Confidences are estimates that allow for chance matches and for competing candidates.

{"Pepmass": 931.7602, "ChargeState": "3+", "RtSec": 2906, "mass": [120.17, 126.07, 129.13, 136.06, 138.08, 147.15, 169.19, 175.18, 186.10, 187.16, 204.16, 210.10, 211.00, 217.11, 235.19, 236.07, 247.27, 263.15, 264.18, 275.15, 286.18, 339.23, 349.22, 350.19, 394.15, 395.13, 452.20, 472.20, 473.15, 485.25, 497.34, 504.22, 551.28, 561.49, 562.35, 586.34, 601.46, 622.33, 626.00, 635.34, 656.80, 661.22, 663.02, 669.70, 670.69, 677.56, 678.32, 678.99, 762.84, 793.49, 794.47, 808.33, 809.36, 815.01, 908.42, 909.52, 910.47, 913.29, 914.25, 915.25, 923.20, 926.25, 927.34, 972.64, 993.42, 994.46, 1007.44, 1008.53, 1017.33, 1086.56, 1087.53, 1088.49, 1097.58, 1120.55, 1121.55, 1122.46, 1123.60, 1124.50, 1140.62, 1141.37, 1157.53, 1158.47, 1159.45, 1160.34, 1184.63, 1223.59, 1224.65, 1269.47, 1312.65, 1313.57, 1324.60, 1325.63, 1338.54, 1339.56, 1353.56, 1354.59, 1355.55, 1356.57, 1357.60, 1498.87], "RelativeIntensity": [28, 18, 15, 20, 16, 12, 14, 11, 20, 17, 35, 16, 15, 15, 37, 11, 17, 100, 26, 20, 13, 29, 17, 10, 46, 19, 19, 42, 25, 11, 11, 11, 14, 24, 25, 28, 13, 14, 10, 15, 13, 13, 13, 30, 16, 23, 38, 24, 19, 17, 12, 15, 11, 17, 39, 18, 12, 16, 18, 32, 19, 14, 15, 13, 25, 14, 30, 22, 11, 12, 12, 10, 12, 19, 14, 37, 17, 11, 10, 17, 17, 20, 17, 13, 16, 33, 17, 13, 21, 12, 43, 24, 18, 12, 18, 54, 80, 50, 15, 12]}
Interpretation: ADVQAHGEGQEFSITCLVDEEEMKK, high, 99%
Share of listed intensity explained: 31%
Bond coverage: 16 of 24
Species: Homo sapiens
Precursor neutral mass: 2792.259 Da
Fragment annotation:
147.15: y1
275.15: y2
138.08: y2++
793.49: y6
908.42: y7
1007.44: y8
504.22: y8++
1120.55: y9
1223.59: y10
1324.60: y11
762.84: y13++
1086.56: y19++
286.18: b3
485.25: b5
622.33: b6
808.33: b8
497.34: b10++
1122.46: b11
1269.47: b12
635.34: b12++
678.99: b13++
129.13: y1-H2O
1338.54: b13-H2O
663.02: y11++ or y17+++
993.42: b10 or y17++
120.17: immonium F
909.52: y7 isotope
1008.53: y8 isotope
1121.55: y9 isotope
1123.60: b11 isotope
1224.65: y10 isotope
1325.63: y11 isotope
1339.56: b13-H2O isotope

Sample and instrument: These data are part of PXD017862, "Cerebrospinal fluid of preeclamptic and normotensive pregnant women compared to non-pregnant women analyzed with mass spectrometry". Derived from Homo sapiens. Recorded for this sample: material: cerebrospinal fluid. Proteolysis: trypsin. Fragmentation was carried out by HCD, with Orbitrap Fusion Lumos as the instrument. Expect fragment mass errors of up to 0.5 m/z.